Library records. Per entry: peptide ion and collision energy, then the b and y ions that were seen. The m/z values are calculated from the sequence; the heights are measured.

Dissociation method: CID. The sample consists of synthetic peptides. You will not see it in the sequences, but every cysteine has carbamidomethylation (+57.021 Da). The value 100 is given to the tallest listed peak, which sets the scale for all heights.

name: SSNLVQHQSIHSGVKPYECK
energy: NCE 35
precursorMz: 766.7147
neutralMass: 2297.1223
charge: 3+
| m/z | Abundance | Annotation |
| ----- | ----- | ----- |
| 1602.835 | 1 | b15 |
| 1532.753 | 1 | y13 |
| 1474.740 | 4 | b14 |
| 1404.694 | 1 | y12 |
| 1318.650 | 2 | b12 |
| 1317.662 | 1 | y11 |
| 1231.618 | 7 | b11 |
| 1204.578 | 11 | y10 |
| 1094.559 | 17 | b10 |
| 1076.516 | 38 | b19 2+ |
| 1067.519 | 35 | y9 |
| 996.500 | 94 | b18 2+ |
| 981.475 | 10 | b9 |
| 980.487 | 20 | y8 |
| 948.973 | 100 | y16 2+ |
| 931.979 | 12 | b17 2+ |
| 923.466 | 6 | y7 |
| 899.439 | 58 | y15 2+ |
| 894.443 | 11 | b8 |
| 835.409 | 65 | y14 2+ |
| 824.397 | 23 | y6 |
| 737.873 | 42 | b14 2+ |
| 702.851 | 57 | y12 2+ |
| 696.302 | 44 | y5 |
| 688.339 | 14 | b13 2+ |
| 659.335 | 21 | y11 2+ |
| 629.325 | 7 | b6 |
| 616.313 | 19 | b11 2+ |
| 599.249 | 3 | y4 |
| 547.783 | 1 | b10 2+ |
| 534.263 | 10 | y9 2+ |
| 501.267 | 12 | b5 |
| 491.241 | 7 | b9 2+ |
| 490.747 | 5 | y8 2+ |
| 462.236 | 2 | y7 2+ |
| 436.186 | 3 | y3 |
| 412.702 | 2 | y6 2+ |
| 402.198 | 17 | b4 |
| 383.696 | 1 | b7 2+ |
| 307.143 | 28 | y2 |
| 300.128 | 1 | y4 2+ |
| 289.114 | 11 | b3 |

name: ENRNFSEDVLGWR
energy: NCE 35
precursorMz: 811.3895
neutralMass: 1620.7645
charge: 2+
| m/z | Abundance | Annotation |
| ----- | ----- | ----- |
| 1492.729 | 1 | y12 |
| 1447.660 | 4 | b12 |
| 1378.686 | 1 | y11 |
| 1261.581 | 4 | b11 |
| 1222.585 | 9 | y10 |
| 1204.559 | 7 | b10 |
| 1108.542 | 6 | y9 |
| 1091.475 | 5 | b9 |
| 992.407 | 49 | b8 |
| 961.474 | 10 | y8 |
| 877.380 | 8 | b7 |
| 874.442 | 3 | y7 |
| 748.337 | 5 | b6 |
| 746.868 | 100 | y12 2+ |
| 745.399 | 13 | y6 |
| 724.334 | 1 | b12 2+ |
| 689.847 | 5 | y11 2+ |
| 661.305 | 1 | b5 |
| 631.294 | 17 | b11 2+ |
| 630.372 | 63 | y5 |
| 611.796 | 1 | y10 2+ |
| 602.783 | 1 | b10 2+ |
| 546.241 | 1 | b9 2+ |
| 531.304 | 6 | y4 |
| 514.237 | 3 | b4 |
| 481.241 | 1 | y8 2+ |
| 439.194 | 1 | b7 2+ |
| 418.220 | 5 | y3 |
| 400.194 | 2 | b3 |
| 374.672 | 1 | b6 2+ |
| 373.203 | 1 | y6 2+ |
| 361.198 | 1 | y2 |
| 244.093 | 1 | b2 |

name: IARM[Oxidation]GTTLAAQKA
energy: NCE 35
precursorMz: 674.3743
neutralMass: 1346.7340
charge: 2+
| m/z | Abundance | Annotation |
| ----- | ----- | ----- |
| 1258.694 | 1 | b12 |
| 1163.620 | 1 | y11 |
| 1130.599 | 100 | b11 |
| 1007.519 | 4 | y10 |
| 1002.540 | 53 | b10 |
| 931.503 | 42 | b9 |
| 860.484 | 29 | y9 |
| 860.466 | 29 | b8 |
| 803.462 | 1 | y8 |
| 747.382 | 7 | b7 |
| 702.414 | 3 | y7 |
| 646.334 | 7 | b6 |
| 629.850 | 33 | b12 2+ |
| 617.832 | 6 | y12 2+ |
| 601.367 | 8 | y6 |
| 582.314 | 6 | y11 2+ |
| 565.803 | 17 | b11 2+ |
| 545.286 | 2 | b5 |
| 501.774 | 12 | b10 2+ |
| 488.283 | 16 | y5 |
| 488.265 | 16 | b4 |
| 466.255 | 11 | b9 2+ |
| 430.745 | 3 | y9 2+ |
| 430.737 | 3 | b8 2+ |
| 417.246 | 13 | y4 |
| 374.195 | 1 | b7 2+ |
| 351.711 | 1 | y7 2+ |
| 346.208 | 5 | y3 |
| 341.230 | 5 | b3 |
| 218.150 | 10 | y2 |

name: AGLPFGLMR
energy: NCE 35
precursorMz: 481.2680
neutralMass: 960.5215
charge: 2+
| m/z | Abundance | Annotation |
| ----- | ----- | ----- |
| 890.492 | 1 | y8 |
| 833.470 | 1 | y7 |
| 787.417 | 5 | b8 |
| 720.386 | 58 | y6 |
| 656.377 | 6 | b7 |
| 623.333 | 3 | y5 |
| 543.293 | 1 | b6 |
| 486.271 | 1 | b5 |
| 476.265 | 4 | y4 |
| 419.243 | 2 | y3 |
| 417.239 | 16 | y7 2+ |
| 360.697 | 100 | y6 2+ |
| 339.203 | 2 | b4 |
| 312.170 | 1 | y5 2+ |
| 306.159 | 6 | y2 |
| 242.150 | 12 | b3 |
| 175.119 | 4 | y1 |

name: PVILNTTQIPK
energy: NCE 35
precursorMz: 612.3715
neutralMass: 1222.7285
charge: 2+
| m/z | Abundance | Annotation |
| ----- | ----- | ----- |
| 1126.683 | 4 | y10 |
| 1077.630 | 2 | b10 |
| 1027.615 | 100 | y9 |
| 980.578 | 71 | b9 |
| 914.531 | 73 | y8 |
| 867.493 | 17 | b8 |
| 801.446 | 82 | y7 |
| 739.435 | 3 | b7 |
| 687.404 | 27 | y6 |
| 638.387 | 4 | b6 |
| 586.356 | 18 | y5 |
| 563.845 | 2 | y10 2+ |
| 537.340 | 11 | b5 |
| 514.311 | 8 | y9 2+ |
| 485.308 | 5 | y4 |
| 423.297 | 18 | b4 |
| 401.227 | 1 | y7 2+ |
| 357.250 | 14 | y3 |
| 310.213 | 39 | b3 |
| 293.682 | 1 | y5 2+ |
| 244.166 | 41 | y2 |
| 197.128 | 25 | b2 |

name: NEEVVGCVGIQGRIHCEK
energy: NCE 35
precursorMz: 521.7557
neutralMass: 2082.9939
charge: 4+
| m/z | Abundance | Annotation |
| ----- | ----- | ----- |
| 1242.578 | 1 | b12 |
| 1057.498 | 1 | b10 |
| 1027.510 | 1 | y8 |
| 985.483 | 1 | y17 2+ |
| 944.414 | 4 | b9 |
| 920.961 | 1 | y16 2+ |
| 899.452 | 1 | y7 |
| 887.393 | 6 | b8 |
| 856.440 | 2 | y15 2+ |
| 842.430 | 2 | y6 |
| 824.915 | 2 | b15 2+ |
| 806.906 | 13 | y14 2+ |
| 788.324 | 7 | b7 |
| 757.372 | 23 | y13 2+ |
| 756.385 | 2 | b14 2+ |
| 728.861 | 8 | y12 2+ |
| 699.843 | 9 | b13 2+ |
| 686.329 | 3 | y5 |
| 657.324 | 11 | y17 3+ |
| 648.846 | 45 | y11 2+ |
| 646.637 | 17 | b17 3+ |
| 614.310 | 56 | y16 3+ |
| 603.623 | 4 | b16 3+ |
| 599.311 | 100 | y10 2+ |
| 573.245 | 8 | y4 |
| 571.296 | 57 | y15 3+ |
| 571.272 | 57 | b5 |
| 550.279 | 5 | b15 3+ |
| 538.273 | 35 | y14 3+ |
| 514.259 | 29 | y8 2+ |
| 505.250 | 86 | y13 3+ |
| 486.243 | 30 | y12 3+ |
| 472.204 | 20 | b4 |
| 450.229 | 12 | y7 2+ |
| 436.186 | 7 | y3 |
| 432.900 | 14 | y11 3+ |
| 399.877 | 22 | y10 3+ |
| 380.870 | 6 | y9 3+ |
| 373.135 | 7 | b3 |
| 343.175 | 3 | y8 3+ |
| 300.489 | 2 | y7 3+ |
| 287.126 | 1 | y4 2+ |
| 276.155 | 7 | y2 |
| 244.093 | 11 | b2 |
| 229.448 | 2 | y5 3+ |
| 147.113 | 1 | y1 |

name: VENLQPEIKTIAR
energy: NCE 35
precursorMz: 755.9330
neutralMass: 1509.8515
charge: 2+
| m/z | Abundance | Annotation |
| ----- | ----- | ----- |
| 1336.747 | 1 | b12 |
| 1282.748 | 1 | y11 |
| 1265.710 | 1 | b11 |
| 1168.705 | 2 | y10 |
| 1152.626 | 1 | b10 |
| 1055.621 | 15 | y9 |
| 1051.578 | 1 | b9 |
| 927.562 | 100 | y8 |
| 923.483 | 1 | b8 |
| 830.509 | 2 | y7 |
| 810.399 | 1 | b7 |
| 706.399 | 2 | y12 2+ |
| 701.467 | 4 | y6 |
| 681.357 | 1 | b6 |
| 641.878 | 13 | y11 2+ |
| 633.359 | 4 | b11 2+ |
| 588.383 | 5 | y5 |
| 584.304 | 9 | b5 |
| 576.817 | 1 | b10 2+ |
| 528.314 | 1 | y9 2+ |
| 526.293 | 1 | b9 2+ |
| 464.285 | 3 | y8 2+ |
| 460.288 | 4 | y4 |
| 456.245 | 9 | b4 |
| 415.758 | 1 | y7 2+ |
| 359.240 | 1 | y3 |
| 351.237 | 1 | y6 2+ |
| 343.161 | 10 | b3 |
| 246.156 | 1 | y2 |
| 229.118 | 2 | b2 |

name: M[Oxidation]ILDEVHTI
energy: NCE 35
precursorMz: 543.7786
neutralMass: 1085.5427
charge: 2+
| m/z | Abundance | Annotation |
| ----- | ----- | ----- |
| 955.455 | 2 | b8 |
| 939.515 | 3 | y8 |
| 854.408 | 8 | b7 |
| 826.430 | 100 | y7 |
| 717.349 | 10 | b6 |
| 713.346 | 65 | y6 |
| 618.280 | 11 | b5 |
| 598.320 | 14 | y5 |
| 489.238 | 14 | b4 |
| 478.231 | 26 | b8 2+ |
| 470.261 | 4 | y8 2+ |
| 469.277 | 25 | y4 |
| 427.707 | 4 | b7 2+ |
| 374.211 | 50 | b3 |
| 370.208 | 21 | y3 |
| 357.177 | 1 | y6 2+ |
| 261.127 | 33 | b2 |
| 235.142 | 1 | y4 2+ |
| 233.150 | 58 | y2 |